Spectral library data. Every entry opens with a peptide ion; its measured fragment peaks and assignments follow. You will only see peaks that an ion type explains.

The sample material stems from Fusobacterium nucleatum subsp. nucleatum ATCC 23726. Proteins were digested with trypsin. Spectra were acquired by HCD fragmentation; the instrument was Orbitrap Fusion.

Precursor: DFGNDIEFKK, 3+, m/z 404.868
120.0807|77.4 Imm-F
129.1022|100.0 y1-18
130.0862|18.6 y1-17
147.1128|24.0 y1
235.1080|84.5 a2
245.0925|3.3 b2-18
257.1975|4.3 y2-18
263.1031|6.0 b2
275.2082|15.5 y2
287.0991|14.4 internal GND
319.1416|1.8 internal FGN
320.1246|2.1 b3
358.1618|5.1 internal DIE
422.2773|14.8 y3
533.3097|12.8 y4-18
549.1960|2.1 b5
551.3200|12.5 y4
664.4047|5.3 y5
779.4324|6.2 y6
Chance of being right: 0.99

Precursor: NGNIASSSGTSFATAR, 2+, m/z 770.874
144.0768|2.0 a2
154.0613|2.8 b2-18
155.0451|2.5 b2-17
172.0717|38.7 b2
175.1190|16.7 y1
200.1396|9.1 internal NI-28
228.1344|5.1 internal NI
246.1563|5.9 y2
258.1199|15.2 a3
268.1043|7.0 b3-18
269.0885|16.9 b3-17
285.1564|4.1 internal GNI
286.1150|76.5 b3
347.2039|6.9 y3
371.2044|7.6 a4
381.1880|2.3 b4-18
382.1733|4.8 b4-17
399.1991|15.0 b4
418.2415|7.8 y4
442.2392|2.1 a5
453.2105|9.4 b5-17
470.2372|3.4 b5
540.2465|2.1 b6-17
565.3110|5.9 y5
652.3437|9.3 y6
753.3920|6.6 y7
810.4117|23.2 y8
897.4438|31.7 y9
966.4634|2.1 y10-18
984.4758|39.5 y10
1053.5006|8.3 y11-18
1071.5073|81.1 y11
1124.5347|10.2 y12-18
1142.5449|100.0 y12
1255.6299|17.3 y13
Chance of being right: 0.99

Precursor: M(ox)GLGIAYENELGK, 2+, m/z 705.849
129.1025|100.0 y1-18
130.0865|10.2 y1-17
136.0759|24.5 Imm-Y
141.0660|5.2 b2-64
147.1131|19.3 y1
177.0696|9.2 a2
186.1241|61.0 y2-18
204.1348|14.7 y2
205.0646|29.8 b2
228.1348|11.4 internal GLG
242.1505|4.7 internal GIA
254.1507|16.8 b3-64
290.1542|5.7 a3
299.2086|53.3 y3-18
300.1375|4.0 b3-18
311.1723|6.1 b4-64
317.2194|12.3 y3
318.1491|30.8 b3
357.1782|3.8 internal NEL
373.1364|3.9 internal ENE
375.1707|13.3 b4
407.1574|3.7 internal YEN
424.2569|5.6 b5-64
428.2514|21.8 y4-18
536.2002|5.8 internal YENE
560.3067|11.0 y5
689.3478|8.3 y6
852.4122|11.0 y7
923.4487|23.5 y8
1036.5366|5.2 y9
1093.5538|14.7 y10
Chance of being right: 0.99

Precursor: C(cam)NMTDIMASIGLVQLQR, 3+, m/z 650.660
158.0921|1.8 y1-17
159.0762|1.8 internal AS
171.1129|8.7 internal IG
173.1284|8.6 internal SI-28
175.1189|14.9 y1
185.1648|3.5 internal LV-28
201.1235|4.7 internal SI
203.0850|1.8 internal MA
213.1601|2.1 internal LV
228.1344|6.7 internal VQ
229.1187|2.8 internal DI
242.1500|3.9 internal QL
258.0546|2.7 b2-17
258.1451|4.3 internal SIG
270.1816|2.7 internal GLV
275.0812|11.6 b2
284.1974|2.3 internal IGL
286.1516|5.4 y2-17
303.1778|7.8 y2
312.1554|2.4 internal TDI-18
330.1664|2.5 internal TDI
341.2188|3.5 internal LVQ
348.1222|2.1 internal MTD
389.0948|1.9 b3-17
398.2416|2.3 internal GLVQ
399.2361|4.9 y3-17
406.1223|9.2 b3
416.2624|14.6 y3
462.1655|3.0 internal NMTD
489.1599|1.7 b4-18
490.1465|1.8 b4-17
507.1701|2.8 b4
526.3104|2.7 y4-18
527.2953|5.5 y4-17
544.3214|27.8 y4
604.1872|4.6 b5-18
605.1722|4.4 b5-17
622.1974|19.3 b5
626.3642|2.9 y5-17
643.3901|35.0 y5
707.2867|4.9 a6
717.2712|4.9 b6-18
718.2573|9.9 b6-17
735.2823|23.0 b6
756.4741|17.7 y6
796.4702|5.7 y7-17
813.4961|100.0 y7
849.2988|3.9 b7-17
866.3229|6.9 b7
926.5806|11.4 y8
937.3629|1.8 b8
1006.3813|3.8 b9-18
1013.6124|13.9 y9
1024.3927|3.5 b9
1084.6498|9.3 y10
Chance of being right: 0.99

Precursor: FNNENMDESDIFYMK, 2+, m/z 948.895
234.1239|14.7 a2
245.0928|35.4 b2-17
262.1189|84.2 b2
278.1537|91.1 y2
316.1504|16.8 internal SDI
332.1087|14.1 internal DES
340.1258|14.0 internal NNE-18
358.1362|34.2 internal NNE
376.1617|23.5 b3
376.1871|13.4 internal DIF
441.2173|85.8 y3
447.1364|26.8 internal DESD
463.2185|12.3 internal SDIF
488.1783|15.9 b4-17
505.2068|15.4 b4
588.2860|100.0 y4
701.3716|33.2 y5
903.4302|29.7 y7
1032.4711|26.9 y8
1147.5000|39.5 y9
1278.5420|16.9 y10
1279.5472|18.6 y10 13C
1392.5830|11.7 y11
1393.5873|15.4 y11 13C
Chance of being right: 0.99

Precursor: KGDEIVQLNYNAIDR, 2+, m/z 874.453
158.0927|2.9 y1-17
168.1135|2.9 b2-18
169.0975|2.4 b2-17
173.0558|4.6 internal GD
175.1193|53.3 y1
186.1241|5.5 b2
228.1348|5.2 internal VQ
229.1187|2.8 internal ID
243.1346|4.1 internal EI
245.0775|6.3 internal DE
273.1203|4.3 y2-17
278.1143|3.3 internal NY
283.1412|12.8 b3-18
284.1248|6.2 b3-17
290.1466|8.6 y2
301.1515|25.0 b3
302.0992|14.3 internal GDE
341.2196|2.3 internal IVQ
349.1521|3.3 internal YNA
356.1946|2.0 internal QLN
358.1624|5.8 internal DEI
402.1996|8.8 a4
403.2313|5.5 y3
412.1839|19.0 b4-18
413.1679|5.6 b4-17
415.1836|7.5 internal GDEI
430.1945|18.3 b4
463.1950|3.5 internal NYNA
474.2689|7.5 y4
515.2841|48.6 a5
525.2687|10.9 b5-18
526.2561|3.5 b5-17
543.2793|27.5 b5
571.2855|5.5 y5-17
588.3121|13.5 y5
614.3526|20.5 a6
624.3383|4.0 b6-18
642.3478|21.5 b6
734.3491|2.3 y6-17
751.3754|21.3 y6
770.4069|9.8 b7
848.3941|6.3 y7-17
855.4959|2.7 a8
865.4199|46.5 y7
865.9443|6.0 p-17^2
883.4913|5.4 b8
961.4803|2.5 y8-17
978.5033|58.7 y8
997.5372|3.4 b9
1088.5516|7.1 y9-18
1089.5365|23.9 y9-17
1106.5614|83.4 y9
1160.5990|2.0 b10
1188.6050|5.8 y10-17
1205.6302|100.0 y10
1318.7137|26.6 y11
1430.7400|3.3 y12-17
1447.7590|11.7 y12
1562.7833|5.8 y13
1602.7809|2.9 y14-17
1619.8047|18.3 y14
Chance of being right: 0.99